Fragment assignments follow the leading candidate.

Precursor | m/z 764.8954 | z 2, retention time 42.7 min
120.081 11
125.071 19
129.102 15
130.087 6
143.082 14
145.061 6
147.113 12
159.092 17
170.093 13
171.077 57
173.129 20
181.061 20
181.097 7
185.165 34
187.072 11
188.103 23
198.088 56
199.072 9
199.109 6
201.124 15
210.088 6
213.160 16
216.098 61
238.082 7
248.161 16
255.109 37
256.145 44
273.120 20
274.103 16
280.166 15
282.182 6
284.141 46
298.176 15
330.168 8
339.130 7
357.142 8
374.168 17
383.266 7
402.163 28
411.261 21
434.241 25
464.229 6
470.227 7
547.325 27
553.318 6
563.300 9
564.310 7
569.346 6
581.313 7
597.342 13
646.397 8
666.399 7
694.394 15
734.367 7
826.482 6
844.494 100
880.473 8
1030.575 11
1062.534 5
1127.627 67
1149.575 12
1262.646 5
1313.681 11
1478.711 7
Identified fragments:
y1-H2O 129.102
y1-NH3 130.087
internal-SG 145.061
y1 147.113
W immonium 159.092
internal-TV-CO 173.129
internal-PT-H2O 181.097
internal-VL-CO 185.165
internal-GE 187.072
a2 188.103
b2-H2O 198.088
internal-PT 199.109
internal-TV 201.124
internal-VL 213.160
b2 216.098
y2 248.161
b3-H2O 255.109
internal-PW-CO 256.145
b3 273.120
internal-SGE 274.103
internal-PTV-H2O 280.166
internal-PW 284.141
internal-PTV 298.176
a4 374.168
b4 402.163
internal-PTVL 411.261
y3 434.241
y4 547.325
internal-PWPTV 581.313
internal-PTVLW 597.342
y5 646.397
internal-PWPTVL 694.394
y7-H2O 826.482
y7 844.494
y8 1030.575
y9 1127.627
y11 1313.681
Candidate: [+57.0215]-ASGEPWPTVLWTK, probability 0.70; something else, probability 0.30

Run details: Sampled organism(s): Sus scrofa domesticus. Porcine hearts decellularized and processed to ECM hydrogel; bottom-up proteomics digestion; LC-MS/MS on Q Exactive HF. The sample: material: decellularized heart extracellular matrix hydrogel. Peptides were produced with trypsin as the protease. Instrument: Q Exactive HF, HCD.